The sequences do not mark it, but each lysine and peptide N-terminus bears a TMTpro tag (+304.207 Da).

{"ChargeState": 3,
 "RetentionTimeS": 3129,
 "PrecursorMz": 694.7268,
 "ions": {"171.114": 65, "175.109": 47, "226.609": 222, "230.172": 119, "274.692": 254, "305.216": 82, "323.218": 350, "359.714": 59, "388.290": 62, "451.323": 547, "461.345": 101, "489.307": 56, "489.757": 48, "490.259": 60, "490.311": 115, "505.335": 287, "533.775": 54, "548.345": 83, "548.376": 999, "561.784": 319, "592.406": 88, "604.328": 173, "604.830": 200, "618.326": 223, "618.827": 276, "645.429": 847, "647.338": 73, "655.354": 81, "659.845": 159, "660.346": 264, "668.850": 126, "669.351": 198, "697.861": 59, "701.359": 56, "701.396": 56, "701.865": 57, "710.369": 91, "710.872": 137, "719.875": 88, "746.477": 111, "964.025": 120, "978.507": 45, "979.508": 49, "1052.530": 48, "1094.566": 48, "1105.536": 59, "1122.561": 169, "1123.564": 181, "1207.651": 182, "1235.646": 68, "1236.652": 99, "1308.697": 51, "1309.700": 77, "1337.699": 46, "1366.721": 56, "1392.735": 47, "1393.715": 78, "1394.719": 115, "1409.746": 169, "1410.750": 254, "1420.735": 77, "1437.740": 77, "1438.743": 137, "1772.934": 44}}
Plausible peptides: {"RQEMESGITTPPK": "99%"}
Mods: only the fixed ones | Elemental formula: C77[13C]14H154N20[15N]4O28S | Mass error: +7.2 ppm | Precursor neutral mass: 2081.159 Da | Residues whose order the peaks leave open: R1-E3, M4-E5, S6-G7
Peak identities: internal GI 171.114; y2^2+ 274.692; tag ion 305.216; y3^2+ 323.218; b3^2+ 359.714; y1 451.323; b5^2+ 489.757; y2 548.376; b7^2+ 561.784; b8^2+ 618.326; b8^2+ M+1 618.827; y3 645.429; b9-H2O^2+ 659.845; b9^2+ 668.850; b9^2+ M+1 669.351; b3-NH3 701.396; b10-H2O^2+ 710.369; b10-H2O^2+ M+1 710.872; y4 746.477; b5 978.507; b5 M+1 979.508; a7 1094.566; b7-NH3 1105.536; b7 1122.561; b7 M+1 1123.564; a8 1207.651; b8 1235.646; b8 M+1 1236.652; a10 1409.746; a10 M+1 1410.750; b10 1437.740

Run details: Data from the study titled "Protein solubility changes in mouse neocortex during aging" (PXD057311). Source species: Mus musculus. Neocortex tissue fractions run on short gels, in-gel trypsin digestion, TMT 18-plex labelling, pooling, basic pH reverse phase fractionation, nano C18 LC-MS/MS (90 min gradient) in data-dependent HCD mode on an Orbitrap. Digestion enzyme: trypsin. Tandem mass spectra were obtained on Orbitrap Exploris 480 by means of HCD fragmentation.